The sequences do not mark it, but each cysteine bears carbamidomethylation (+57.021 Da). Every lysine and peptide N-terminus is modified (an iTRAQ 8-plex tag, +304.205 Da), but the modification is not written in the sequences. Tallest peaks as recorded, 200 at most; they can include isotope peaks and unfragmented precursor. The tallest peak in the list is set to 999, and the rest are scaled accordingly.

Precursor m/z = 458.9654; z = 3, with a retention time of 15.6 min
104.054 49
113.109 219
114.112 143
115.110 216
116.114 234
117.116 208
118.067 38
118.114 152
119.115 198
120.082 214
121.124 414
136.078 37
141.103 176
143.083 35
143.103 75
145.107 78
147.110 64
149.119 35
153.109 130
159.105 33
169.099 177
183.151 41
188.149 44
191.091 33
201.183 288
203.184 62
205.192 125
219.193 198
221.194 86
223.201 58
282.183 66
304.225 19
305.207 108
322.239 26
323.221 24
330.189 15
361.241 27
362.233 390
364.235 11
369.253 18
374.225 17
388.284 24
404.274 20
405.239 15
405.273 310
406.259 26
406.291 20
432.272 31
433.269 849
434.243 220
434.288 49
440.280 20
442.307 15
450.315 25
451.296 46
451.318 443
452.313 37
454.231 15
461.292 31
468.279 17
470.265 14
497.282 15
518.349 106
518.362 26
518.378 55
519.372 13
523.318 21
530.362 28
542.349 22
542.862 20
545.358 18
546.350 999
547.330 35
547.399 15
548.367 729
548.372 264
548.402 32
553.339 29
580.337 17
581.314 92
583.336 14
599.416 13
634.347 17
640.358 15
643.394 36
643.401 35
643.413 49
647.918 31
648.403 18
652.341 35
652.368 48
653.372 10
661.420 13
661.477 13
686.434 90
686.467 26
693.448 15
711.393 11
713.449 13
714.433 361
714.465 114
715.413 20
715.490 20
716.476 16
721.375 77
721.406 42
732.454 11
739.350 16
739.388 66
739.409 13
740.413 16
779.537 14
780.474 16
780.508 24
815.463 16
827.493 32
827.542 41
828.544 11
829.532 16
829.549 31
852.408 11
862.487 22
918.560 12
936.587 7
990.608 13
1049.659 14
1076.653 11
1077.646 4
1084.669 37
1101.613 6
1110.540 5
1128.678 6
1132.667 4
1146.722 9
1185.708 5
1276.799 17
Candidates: {"GAIPALPK": "99%"}
Modified residues: only the fixed ones | Precursor mass error: -8.2 ppm | Precursor neutral mass: 1373.874 Da | Order not shown by the fragments: none
Matched peaks: reporter ion at 113.109; reporter ion at 114.112; reporter ion at 115.110; reporter ion at 116.114; reporter ion at 117.116; reporter ion at 118.114; reporter ion at 119.115; internal AIP at 282.183; b1 at 362.233; a2 at 405.273; b2 at 433.269; y1-NH3 at 434.288; y1 at 451.318; a3 at 518.362; y2-H2O at 530.362; b3 at 546.350; y2 at 548.372; b4 at 643.413; b5 at 714.433; b6 at 827.542; b6 13C at 828.544; y5 at 829.549

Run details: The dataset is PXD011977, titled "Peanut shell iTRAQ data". The sample was prepared from Arachis hypogaea. Recorded for this sample: run type: fraction series; material: shell; extract: high-pH reversed-phase peptide fraction; itraq channels: mixed treatment conditions. The protease here was trypsin. Note that the instrument was TripleTOF 5600.